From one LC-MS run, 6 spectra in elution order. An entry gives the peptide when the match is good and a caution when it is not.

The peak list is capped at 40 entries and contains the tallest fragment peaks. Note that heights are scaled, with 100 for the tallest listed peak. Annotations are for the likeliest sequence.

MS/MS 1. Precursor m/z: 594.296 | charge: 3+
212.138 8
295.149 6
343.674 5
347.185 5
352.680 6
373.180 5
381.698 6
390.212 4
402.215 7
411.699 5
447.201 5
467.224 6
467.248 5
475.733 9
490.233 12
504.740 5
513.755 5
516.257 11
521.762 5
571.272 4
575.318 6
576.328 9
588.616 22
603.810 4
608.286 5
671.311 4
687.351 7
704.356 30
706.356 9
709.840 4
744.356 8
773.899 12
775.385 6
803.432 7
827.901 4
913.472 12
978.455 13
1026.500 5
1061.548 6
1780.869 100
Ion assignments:
1780.869,precursor
704.356,y6
588.616,precursor-17^3
978.455,b8
913.472,y8-18
773.899,y13^2
803.432,y7
402.215,y7^2
352.680,y6^2
575.318,y5
343.674,y6-18^2
521.762,y9-18^2
709.840,y12^2
Best hit: SFKETQEQVENEGKK
How sure: good
Theoretical neutral mass: 1779.8639 Da | Species: Flavobacterium johnsoniae

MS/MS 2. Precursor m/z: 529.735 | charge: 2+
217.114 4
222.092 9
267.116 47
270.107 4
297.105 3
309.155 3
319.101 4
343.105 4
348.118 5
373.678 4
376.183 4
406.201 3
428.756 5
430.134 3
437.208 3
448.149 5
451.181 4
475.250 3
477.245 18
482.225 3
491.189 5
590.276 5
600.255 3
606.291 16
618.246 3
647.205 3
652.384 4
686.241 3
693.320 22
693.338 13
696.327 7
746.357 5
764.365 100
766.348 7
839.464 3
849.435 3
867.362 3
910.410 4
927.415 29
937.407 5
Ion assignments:
764.365,y7
267.116,a2
927.415,y8
693.320,y6
477.245,y4
606.291,y5
448.149,int SEAC[Carbamidomethyl]
746.357,y7-18
451.181,int YASE
373.678,y7-18^2
910.410,y8-17
Best hit: MYASEAC[Carbamidomethyl]VK
How sure: firm
Theoretical neutral mass: 1057.4573 Da

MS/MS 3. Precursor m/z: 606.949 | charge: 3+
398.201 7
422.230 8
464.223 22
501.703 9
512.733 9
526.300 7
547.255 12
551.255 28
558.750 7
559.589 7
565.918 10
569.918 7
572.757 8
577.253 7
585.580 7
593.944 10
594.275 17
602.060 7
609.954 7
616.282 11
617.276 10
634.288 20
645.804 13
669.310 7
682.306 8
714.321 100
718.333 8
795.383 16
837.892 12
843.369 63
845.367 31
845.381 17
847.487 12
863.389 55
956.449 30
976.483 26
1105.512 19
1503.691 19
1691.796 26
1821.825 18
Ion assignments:
714.321,y6
843.369,y7
863.389,b8
956.449,y8
551.255,y5
976.483,b9
464.223,y4
634.288,b6
1105.512,b10
845.381,b8-18
547.255,b5
616.282,b6-18
669.310,b12-18^2
Best hit: KADMTSTQIEYSAMSR
How sure: good
Theoretical neutral mass: 1817.8288 Da | Species: Flavobacterium johnsoniae

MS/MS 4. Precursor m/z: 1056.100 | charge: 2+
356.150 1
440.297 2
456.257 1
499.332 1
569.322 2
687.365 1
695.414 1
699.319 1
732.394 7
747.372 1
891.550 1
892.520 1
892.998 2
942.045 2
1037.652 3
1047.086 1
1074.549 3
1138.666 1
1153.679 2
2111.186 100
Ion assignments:
2111.186,precursor
732.394,b6
1074.549,b9
1037.652,y10
569.322,b5
942.045,y17^2
1047.086,precursor-18^2
892.520,y16^2
499.332,y4
Best hit: EVVQLYINDPAASIVRPVK
How sure: good
Theoretical neutral mass: 2110.1786 Da | Species: Flavobacterium johnsoniae

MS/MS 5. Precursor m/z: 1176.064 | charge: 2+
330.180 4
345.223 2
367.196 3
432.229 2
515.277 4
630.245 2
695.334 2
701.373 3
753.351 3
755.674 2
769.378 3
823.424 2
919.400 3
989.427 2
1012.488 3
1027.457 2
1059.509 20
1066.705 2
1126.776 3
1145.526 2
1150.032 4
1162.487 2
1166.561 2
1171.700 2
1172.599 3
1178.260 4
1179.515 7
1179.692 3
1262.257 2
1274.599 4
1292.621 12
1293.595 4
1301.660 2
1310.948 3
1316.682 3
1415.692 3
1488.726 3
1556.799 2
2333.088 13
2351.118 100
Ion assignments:
2351.118,precursor
1059.509,y9
1292.621,b12
1179.515,b11
330.180,b3-18
1274.599,b12-18
919.400,b9-18
367.196,y3
1172.599,y10
1162.487,b11-17
Best hit: LSFTTDSQGNQIPDFSFVGYK
How sure: tentative

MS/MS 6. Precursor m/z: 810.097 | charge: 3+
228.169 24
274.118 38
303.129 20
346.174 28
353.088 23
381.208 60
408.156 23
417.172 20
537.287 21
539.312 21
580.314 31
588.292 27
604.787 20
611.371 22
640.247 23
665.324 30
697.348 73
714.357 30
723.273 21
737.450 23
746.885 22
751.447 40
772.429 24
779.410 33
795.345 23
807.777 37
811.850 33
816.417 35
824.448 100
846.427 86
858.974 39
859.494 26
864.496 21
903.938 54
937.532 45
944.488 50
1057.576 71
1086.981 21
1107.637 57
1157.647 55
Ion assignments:
824.448,y8
381.208,y3
1107.637,y11
937.532,y9
274.118,b2
714.357,b6
Best hit: LC[Carbamidomethyl]PIETPEGPNIGLISSLGVYAK
How sure: good
Theoretical neutral mass: 2427.2719 Da | Species: Flavobacterium johnsoniae

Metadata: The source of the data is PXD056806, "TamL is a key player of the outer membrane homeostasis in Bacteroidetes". Biological source: Flavobacterium johnsoniae. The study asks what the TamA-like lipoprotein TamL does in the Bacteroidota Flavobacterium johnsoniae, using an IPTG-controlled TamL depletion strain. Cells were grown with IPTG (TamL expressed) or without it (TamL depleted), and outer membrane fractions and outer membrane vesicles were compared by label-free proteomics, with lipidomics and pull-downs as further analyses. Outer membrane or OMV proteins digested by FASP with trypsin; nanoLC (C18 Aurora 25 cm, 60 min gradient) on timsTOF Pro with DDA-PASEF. Sample details: medium: CYE medium. The proteins had been digested by trypsin. Instrument used: timsTOF Pro.